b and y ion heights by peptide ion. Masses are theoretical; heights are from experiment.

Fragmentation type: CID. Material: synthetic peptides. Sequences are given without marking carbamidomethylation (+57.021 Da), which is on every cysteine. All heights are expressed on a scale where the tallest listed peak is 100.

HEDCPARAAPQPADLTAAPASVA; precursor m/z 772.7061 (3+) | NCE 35
267.11 1 b2
276.16 1 y3
320.11 1 b5^2
347.19 1 y4
382.14 1 b3
433.68 1 b7^2
444.25 14 y5
469.20 1 b8^2
504.72 4 b9^2
515.28 5 y6
542.17 1 b4
553.25 1 b10^2
586.32 1 y7
617.28 6 b11^2
639.22 1 b5
687.37 1 y8
701.32 1 b13^2
710.26 9 b6
758.83 2 b14^2
800.45 1 y9
803.93 1 y17^2
815.38 4 b15^2
839.45 1 y18^2
865.90 5 b16^2
866.36 5 b7
887.98 1 y19^2
901.42 22 b17^2
915.48 1 y10
936.94 100 b18^2
937.39 100 b8
967.99 1 y20^2
985.46 1 b19^2
986.52 1 y11
1008.43 1 b9
1025.50 1 y21^2
1064.50 11 b21^2
1083.57 2 y12
1090.03 1 y22^2
1105.48 1 b10
1211.63 1 y13
1308.68 1 y14
1330.60 1 b12
1379.72 1 y15
1516.66 1 b14
1606.85 1 y17

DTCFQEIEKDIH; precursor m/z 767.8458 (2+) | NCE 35
217.08 1 b2
269.16 32 y2
377.11 7 b3
384.19 9 y3
442.23 1 y7^2
506.26 4 y8^2
512.28 26 y4
524.18 5 b4
576.26 2 b9^2
579.79 7 y9^2
633.77 11 b10^2
641.33 25 y5
652.24 7 b5
659.81 35 y10^2
690.31 4 b11^2
710.33 55 y11^2
754.41 22 y6
781.28 11 b6
883.45 27 y7
894.37 16 b7
1011.51 14 y8
1023.41 15 b8
1151.50 10 b9
1158.58 18 y9
1266.53 100 b10
1318.61 2 y10
1379.61 88 b11
1419.66 1 y11

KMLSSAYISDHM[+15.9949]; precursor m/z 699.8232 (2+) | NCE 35
260.14 11 b2
303.11 36 y2
373.23 17 b3
391.16 2 y6^2
391.20 2 b7^2
418.14 10 y3
460.26 14 b4
470.20 3 y8^2
491.26 2 b9^2
505.17 70 y4
513.71 4 y9^2
547.29 14 b5
570.26 5 y10^2
617.30 96 b11^2
618.26 95 y5
618.33 95 b6
635.78 35 y11^2
781.32 100 y6
781.39 100 b7
852.36 35 y7
894.48 80 b8
939.39 47 y8
981.51 17 b9
1026.42 87 y9
1096.53 79 b10
1139.50 94 y10
1233.59 25 b11
1270.54 76 y11